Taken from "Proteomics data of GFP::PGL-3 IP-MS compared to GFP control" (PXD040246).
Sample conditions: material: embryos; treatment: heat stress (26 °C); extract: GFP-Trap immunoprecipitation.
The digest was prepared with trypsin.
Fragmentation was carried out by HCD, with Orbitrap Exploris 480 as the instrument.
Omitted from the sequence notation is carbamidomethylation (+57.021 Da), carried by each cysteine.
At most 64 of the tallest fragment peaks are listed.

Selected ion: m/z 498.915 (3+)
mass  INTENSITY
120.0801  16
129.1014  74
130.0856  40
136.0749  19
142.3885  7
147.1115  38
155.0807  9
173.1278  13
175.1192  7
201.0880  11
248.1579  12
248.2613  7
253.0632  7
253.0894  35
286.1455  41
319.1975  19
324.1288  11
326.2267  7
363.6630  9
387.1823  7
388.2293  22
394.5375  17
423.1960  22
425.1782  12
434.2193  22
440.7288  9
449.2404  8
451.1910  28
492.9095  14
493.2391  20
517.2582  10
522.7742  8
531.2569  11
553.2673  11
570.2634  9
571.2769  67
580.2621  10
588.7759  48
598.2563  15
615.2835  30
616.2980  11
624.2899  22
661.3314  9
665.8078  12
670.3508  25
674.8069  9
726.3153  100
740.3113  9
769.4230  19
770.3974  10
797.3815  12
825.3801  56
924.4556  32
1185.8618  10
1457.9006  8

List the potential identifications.
[Gln->pyro-Glu]-QTTHFQVVHDATK, near certain

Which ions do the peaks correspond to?
120.0801 -> F immonium | 129.1014 -> y1-H2O | 130.0856 -> y1-NH3 | 147.1115 -> y1 | 248.1579 -> y2 | 253.0894 -> HD internal | 286.1455 -> y5²⁺ | 319.1975 -> y3 | 324.1288 -> HDA internal | 363.6630 -> b6²⁺ | 394.5375 -> y10³⁺ | 423.1960 -> a4 | 425.1782 -> HDAT internal | 434.2193 -> y4 | 440.7288 -> y8-NH3²⁺ | 449.2404 -> y8²⁺ | 451.1910 -> b4 | 492.9095 -> prec-H2O³⁺ | 493.2391 -> prec-NH3³⁺ | 522.7742 -> y9²⁺ | 531.2569 -> b9²⁺ | 553.2673 -> y5-H2O | 570.2634 -> a5 | 571.2769 -> y5 | 580.2621 -> b5-H2O | 588.7759 -> b10²⁺ | 598.2563 -> b5 | 615.2835 -> b11-H2O²⁺ | 624.2899 -> b11²⁺ | 665.8078 -> b12-H2O²⁺ | 670.3508 -> y6 | 674.8069 -> b12²⁺ | 726.3153 -> b6 | 769.4230 -> y7 | 825.3801 -> b7 | 924.4556 -> b8